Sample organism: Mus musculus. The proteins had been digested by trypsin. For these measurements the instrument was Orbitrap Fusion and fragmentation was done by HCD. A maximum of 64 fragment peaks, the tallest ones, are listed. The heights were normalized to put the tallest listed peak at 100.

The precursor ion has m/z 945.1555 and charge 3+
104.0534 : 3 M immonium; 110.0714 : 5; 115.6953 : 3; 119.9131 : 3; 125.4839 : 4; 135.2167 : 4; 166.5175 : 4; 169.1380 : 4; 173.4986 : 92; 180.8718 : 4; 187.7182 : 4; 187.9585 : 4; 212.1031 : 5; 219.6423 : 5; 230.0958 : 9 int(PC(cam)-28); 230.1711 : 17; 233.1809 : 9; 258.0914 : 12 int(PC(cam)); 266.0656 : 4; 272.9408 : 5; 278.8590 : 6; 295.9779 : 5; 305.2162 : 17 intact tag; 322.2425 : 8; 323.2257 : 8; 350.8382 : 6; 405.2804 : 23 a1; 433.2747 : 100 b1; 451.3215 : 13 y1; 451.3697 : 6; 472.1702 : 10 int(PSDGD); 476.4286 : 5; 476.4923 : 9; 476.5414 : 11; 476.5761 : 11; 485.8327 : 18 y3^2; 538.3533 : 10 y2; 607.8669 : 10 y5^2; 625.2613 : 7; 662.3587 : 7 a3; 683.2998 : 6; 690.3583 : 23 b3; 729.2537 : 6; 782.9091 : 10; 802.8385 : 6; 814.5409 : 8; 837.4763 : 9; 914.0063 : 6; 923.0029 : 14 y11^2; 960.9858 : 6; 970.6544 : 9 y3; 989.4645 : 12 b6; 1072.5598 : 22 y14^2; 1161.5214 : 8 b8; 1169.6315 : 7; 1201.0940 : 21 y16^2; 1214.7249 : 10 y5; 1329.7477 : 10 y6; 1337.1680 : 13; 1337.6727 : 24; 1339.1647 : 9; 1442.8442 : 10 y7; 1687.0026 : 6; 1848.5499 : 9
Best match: (tmtpro)-QPC(cam)PSDGDMVIDEDK(tmtpro)SK(tmtpro)
Confidence in the match: 99%
Precursor error: -0.3 ppm | Bond coverage: 10 of 16 | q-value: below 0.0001 | From protein: PC4 and SFRS1-interacting protein (Psip1, Q99JF8) | Protein positions: 201-217 | Stretches of unproven order: P2-C3, P4-D6, G7-D8, M9-V10, E13-D14